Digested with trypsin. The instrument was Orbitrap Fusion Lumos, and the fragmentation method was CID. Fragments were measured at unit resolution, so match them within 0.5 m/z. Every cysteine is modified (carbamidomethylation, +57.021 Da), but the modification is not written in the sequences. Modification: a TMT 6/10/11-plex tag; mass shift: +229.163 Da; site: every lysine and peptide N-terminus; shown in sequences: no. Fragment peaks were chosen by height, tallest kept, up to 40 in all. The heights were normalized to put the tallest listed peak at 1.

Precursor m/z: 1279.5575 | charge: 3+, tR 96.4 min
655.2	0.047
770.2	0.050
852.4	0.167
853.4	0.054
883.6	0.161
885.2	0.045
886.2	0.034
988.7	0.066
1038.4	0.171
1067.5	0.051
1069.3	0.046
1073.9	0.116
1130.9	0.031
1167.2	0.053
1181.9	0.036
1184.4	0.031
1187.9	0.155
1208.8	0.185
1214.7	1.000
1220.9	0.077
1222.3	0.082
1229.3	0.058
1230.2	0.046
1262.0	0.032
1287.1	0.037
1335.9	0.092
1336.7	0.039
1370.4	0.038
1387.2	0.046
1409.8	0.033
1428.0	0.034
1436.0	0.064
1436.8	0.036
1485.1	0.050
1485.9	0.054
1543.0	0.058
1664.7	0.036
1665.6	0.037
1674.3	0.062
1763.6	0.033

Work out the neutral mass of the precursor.
Result 3835.651 Da; calc: (m/z − 1.00728) × 3.

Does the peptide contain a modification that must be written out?
Yes (phosphorylation on T19 and phosphorylation on S21).

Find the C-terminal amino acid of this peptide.
Residue: arginine (R).

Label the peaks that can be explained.
1214.7 [y18++], 1038.4 [b15++], 852.4 [b6], 883.6 [b12++], 1187.9 [b18++], 1073.9 [b16++], 1335.9 [b20++], 988.7 [b14++], 1229.3 [b19-H3PO4++], 853.4 [b6 iso1], 1167.2 [y9], 1067.5 [b8], 770.2 [y6], 1485.1 [b23-H3PO4++], 655.2 [y5], 1069.3 [y9-H3PO4], 885.2 [y7], 1370.4 [b21-H3PO4++], 1287.1 [b20-H3PO4++], 1763.6 [y15-H3PO4], 1184.4 [y10-H3PO4]

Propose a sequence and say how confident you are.
1. GYSSLDQSPDEKPLVALDT[Phospho]DS[Phospho]DDDFDMSR	95%